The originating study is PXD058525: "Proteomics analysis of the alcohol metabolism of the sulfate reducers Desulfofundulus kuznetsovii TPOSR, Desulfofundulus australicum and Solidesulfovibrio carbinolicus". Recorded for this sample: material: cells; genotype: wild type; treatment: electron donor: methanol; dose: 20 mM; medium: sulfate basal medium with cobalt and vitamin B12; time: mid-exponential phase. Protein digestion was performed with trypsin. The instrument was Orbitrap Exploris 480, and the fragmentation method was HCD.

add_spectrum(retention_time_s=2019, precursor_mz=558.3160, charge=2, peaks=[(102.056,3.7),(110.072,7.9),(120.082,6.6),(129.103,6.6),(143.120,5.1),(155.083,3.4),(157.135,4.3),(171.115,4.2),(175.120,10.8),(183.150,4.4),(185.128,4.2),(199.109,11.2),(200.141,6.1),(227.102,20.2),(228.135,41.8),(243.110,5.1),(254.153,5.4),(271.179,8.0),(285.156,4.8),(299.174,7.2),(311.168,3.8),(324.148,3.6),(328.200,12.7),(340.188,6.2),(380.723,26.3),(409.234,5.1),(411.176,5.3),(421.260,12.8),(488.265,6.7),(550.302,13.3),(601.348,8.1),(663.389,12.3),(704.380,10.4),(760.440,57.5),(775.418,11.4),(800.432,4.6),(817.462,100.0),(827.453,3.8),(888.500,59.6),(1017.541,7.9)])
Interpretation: GGLAGPLEFVR
Match confidence: 99%
Modified residues: none
Measured neutral mass: 1114.617 Da
Order not fixed by the main ion series: G1-L3, F9-V10
Ion assignments: {"y1": 175.12, "y3": 421.26, "y4": 550.30, "y5": 663.39, "y6": 760.44, "y6^2": 380.72, "y7": 817.46, "y7^2": 409.23, "y8": 888.50, "b3": 228.14, "b4": 299.17, "y7-NH3": 800.43, "a3": 200.14, "a4": 271.18, "internal GL-CO": 143.12, "internal GP": 155.08, "internal LA-CO": 157.14, "internal GL": 171.12, "internal LA": 185.13, "internal PLE": 340.19, "immonium E": 102.06, "immonium F": 120.08}